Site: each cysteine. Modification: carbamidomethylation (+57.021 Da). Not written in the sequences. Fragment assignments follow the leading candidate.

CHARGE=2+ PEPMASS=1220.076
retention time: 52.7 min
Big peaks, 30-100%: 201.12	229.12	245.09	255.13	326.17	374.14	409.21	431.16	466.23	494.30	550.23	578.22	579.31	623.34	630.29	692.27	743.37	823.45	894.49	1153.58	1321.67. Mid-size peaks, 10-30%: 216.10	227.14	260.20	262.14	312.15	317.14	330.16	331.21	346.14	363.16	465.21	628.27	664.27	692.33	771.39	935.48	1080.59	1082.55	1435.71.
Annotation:
- 1321.67: y(12)
- 255.13: b(2)
- 466.23: y(4)
- 374.14: PM[Oxidation]E internal
- 326.17: b(3)
- 579.31: y(5)
- 692.27: PM[Oxidation]EGFN internal
- 409.21: y(3)
- 431.16: PM[Oxidation]EG internal
- 1153.58: y(10)
- 578.22: PM[Oxidation]EGF internal
- 630.29: PAAFNE internal
- 935.48: y(8)
- 262.14: y(2)
- 1082.55: y(9)
- 227.14: a(2)
- 1435.71: y(13)
- 346.14: TPM[Oxidation] internal
Sequence: [Delta:H(2)C(2)]-IDATPM[Oxidation]EGFNPAAFNEILGFDK, high
Calculated monoisotopic mass: 2438.1464 Da
Explained intensity: 57%
Bonds covered: 11 of 21
Organism: Flavobacterium johnsoniae
Observed mass: 2438.137 Da
Order taken from the database: I1-D2, T4-F9, P11-A12, N15-I17, D21-K22

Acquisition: The specimen is from Flavobacterium johnsoniae UW101. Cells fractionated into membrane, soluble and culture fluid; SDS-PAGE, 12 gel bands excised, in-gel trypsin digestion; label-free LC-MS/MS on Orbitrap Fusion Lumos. Conditions of this sample: strain: UW101; material: soluble fraction; extract: SDS-PAGE gel bands, trypsin digest. Enzymatic digestion was performed using trypsin. The instrument was Orbitrap Fusion Lumos.